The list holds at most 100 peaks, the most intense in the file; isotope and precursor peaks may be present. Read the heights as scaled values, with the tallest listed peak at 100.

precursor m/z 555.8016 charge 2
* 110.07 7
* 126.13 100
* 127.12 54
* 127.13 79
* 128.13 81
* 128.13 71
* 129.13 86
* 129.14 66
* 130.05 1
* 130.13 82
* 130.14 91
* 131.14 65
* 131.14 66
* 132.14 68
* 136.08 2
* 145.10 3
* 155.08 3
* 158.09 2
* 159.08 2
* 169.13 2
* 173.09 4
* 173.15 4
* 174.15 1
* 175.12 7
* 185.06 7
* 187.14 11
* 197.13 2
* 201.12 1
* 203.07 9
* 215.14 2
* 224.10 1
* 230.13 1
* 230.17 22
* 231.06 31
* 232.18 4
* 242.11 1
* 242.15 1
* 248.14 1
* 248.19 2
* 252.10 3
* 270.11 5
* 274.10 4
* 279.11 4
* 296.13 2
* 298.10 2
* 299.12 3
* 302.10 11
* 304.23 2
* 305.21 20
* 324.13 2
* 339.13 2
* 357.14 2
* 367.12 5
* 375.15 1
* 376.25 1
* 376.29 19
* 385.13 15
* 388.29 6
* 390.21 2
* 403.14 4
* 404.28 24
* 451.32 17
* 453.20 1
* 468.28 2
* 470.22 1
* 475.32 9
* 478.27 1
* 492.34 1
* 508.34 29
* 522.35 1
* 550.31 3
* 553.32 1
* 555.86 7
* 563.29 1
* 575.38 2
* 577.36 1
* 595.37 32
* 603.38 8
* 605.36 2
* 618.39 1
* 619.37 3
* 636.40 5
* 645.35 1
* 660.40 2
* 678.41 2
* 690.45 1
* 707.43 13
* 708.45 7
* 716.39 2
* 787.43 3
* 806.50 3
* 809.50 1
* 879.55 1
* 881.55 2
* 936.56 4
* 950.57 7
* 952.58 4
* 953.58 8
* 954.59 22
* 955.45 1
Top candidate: DDATLSGK[+304.2071], 99%
Chemical formula: C40[13C]7H80N10[15N]2O18
Error: -0.2 ppm
Intensity explained: 78%
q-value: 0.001
Taxon: Mus musculus
Measured neutral mass: 1109.589 Da
Identified fragments: 126.13 [reporter], 127.12 [reporter], 127.13 [reporter], 128.13 [reporter], 128.13 [reporter], 129.13 [reporter], 129.14 [reporter], 130.13 [reporter], 130.14 [reporter], 131.14 [reporter], 131.14 [reporter], 132.14 [reporter], 203.07 [a2], 231.06 [b2], 274.10 [a3], 302.10 [b3], 305.21 [tag ion], 375.15 [a4], 385.13 [b4-H2O], 403.14 [b4], 451.32 [y1], 508.34 [y2], 577.36 [y3-H2O], 595.37 [y3], 690.45 [y4-H2O], 708.45 [y4], 809.50 [y5]

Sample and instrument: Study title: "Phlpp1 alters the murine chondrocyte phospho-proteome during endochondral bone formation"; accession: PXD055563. The sample under study is from Mus musculus. Sample conditions: material: chondrocytes; extract: total protein (unenriched); fraction: 11. Peptides were produced with trypsin as the protease. The instrument used was Orbitrap Fusion Lumos.